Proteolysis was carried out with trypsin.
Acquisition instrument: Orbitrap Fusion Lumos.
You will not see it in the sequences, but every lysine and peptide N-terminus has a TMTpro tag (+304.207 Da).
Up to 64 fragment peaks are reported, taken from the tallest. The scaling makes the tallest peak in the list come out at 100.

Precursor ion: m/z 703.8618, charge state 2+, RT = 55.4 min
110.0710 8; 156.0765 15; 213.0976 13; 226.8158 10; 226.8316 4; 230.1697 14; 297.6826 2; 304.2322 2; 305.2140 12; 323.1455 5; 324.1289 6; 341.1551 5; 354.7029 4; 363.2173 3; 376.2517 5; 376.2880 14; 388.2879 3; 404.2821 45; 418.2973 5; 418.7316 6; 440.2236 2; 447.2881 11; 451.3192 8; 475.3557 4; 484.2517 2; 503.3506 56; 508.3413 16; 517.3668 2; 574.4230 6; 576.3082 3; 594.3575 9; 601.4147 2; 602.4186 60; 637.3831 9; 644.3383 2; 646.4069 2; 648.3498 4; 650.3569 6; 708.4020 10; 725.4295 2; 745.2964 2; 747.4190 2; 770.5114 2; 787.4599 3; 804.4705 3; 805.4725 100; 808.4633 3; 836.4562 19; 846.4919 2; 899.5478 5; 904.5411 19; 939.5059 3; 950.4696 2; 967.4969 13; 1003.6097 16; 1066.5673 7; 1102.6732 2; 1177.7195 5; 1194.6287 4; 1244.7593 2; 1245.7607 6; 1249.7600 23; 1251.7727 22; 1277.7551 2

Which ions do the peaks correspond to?
y1 156.0765, y2 213.0976, y3 341.1551, y4 440.2236, b1 376.2517, b2 447.2881, b3 594.3575, b4 708.4020, b5 836.4562, b6 967.4969, b7 1066.5673, b8 1194.6287, y3-H2O 323.1455, y3-NH3 324.1289, b6-NH3 950.4696, a5 808.4633, a6 939.5059, imm. H 110.0710, tag ion 305.2140

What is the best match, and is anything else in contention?
AAFNQMVQGH
Est. probability: 99%

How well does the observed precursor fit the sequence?
The mass error is -0.5 ppm, as the calculated m/z is 703.8621.

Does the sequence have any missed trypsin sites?
The peptide contains none.

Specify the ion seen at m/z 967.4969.
At m/z 967.4969 the ion is b6, which denotes the first 6 residues (AAFNQM), charge 1+.

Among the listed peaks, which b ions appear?
b1, b2, b3, b4, b5, b6, b7 and b8.